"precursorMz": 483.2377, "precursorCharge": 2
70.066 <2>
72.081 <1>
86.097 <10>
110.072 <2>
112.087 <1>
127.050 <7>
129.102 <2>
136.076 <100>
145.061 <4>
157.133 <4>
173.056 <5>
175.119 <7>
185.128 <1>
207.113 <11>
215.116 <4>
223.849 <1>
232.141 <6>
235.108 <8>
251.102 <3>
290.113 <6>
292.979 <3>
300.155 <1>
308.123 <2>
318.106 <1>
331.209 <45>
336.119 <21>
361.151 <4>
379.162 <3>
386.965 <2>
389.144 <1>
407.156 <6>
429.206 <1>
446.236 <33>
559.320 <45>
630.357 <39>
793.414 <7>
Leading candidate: GDYAIDVGR [very high, 99%]
Calculated monoisotopic mass: 964.4614 Da | Error: -0.6 ppm | Matched intensity: 92% | Bonds covered: 7 of 8 | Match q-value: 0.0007
Peak labels: 175.119 [y1], 232.141 [y2], 331.209 [y3], 446.236 [y4], 559.320 [y5], 630.357 [y6], 793.414 [y7], 173.056 [b2], 336.119 [b3], 407.156 [b4], 215.116 [y2-NH3], 429.206 [y4-NH3], 318.106 [b3-H2O], 389.144 [b4-H2O], 145.061 [a2], 308.123 [a3], 379.162 [a4], 157.133 [int. AI-CO], 185.128 [int. AI], 207.113 [int. YA-CO], 235.108 [int. YA], 300.155 [int. AID], 72.081 [Imm-V], 86.097 [Imm-L/I], 112.087 [Imm-R-NH3], 136.076 [Imm-Y]

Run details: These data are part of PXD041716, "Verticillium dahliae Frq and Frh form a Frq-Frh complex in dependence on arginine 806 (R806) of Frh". Organism: Verticillium dahliae JR2. Experimental condition: strain: JR2; material: mycelium; medium: simulated xylem medium; time: 2 days; extract: GFP pull-down eluate. Proteolytic enzyme: trypsin. The instrument in this experiment was Q Exactive HF. Note that fragments of known charge are reported as if singly charged.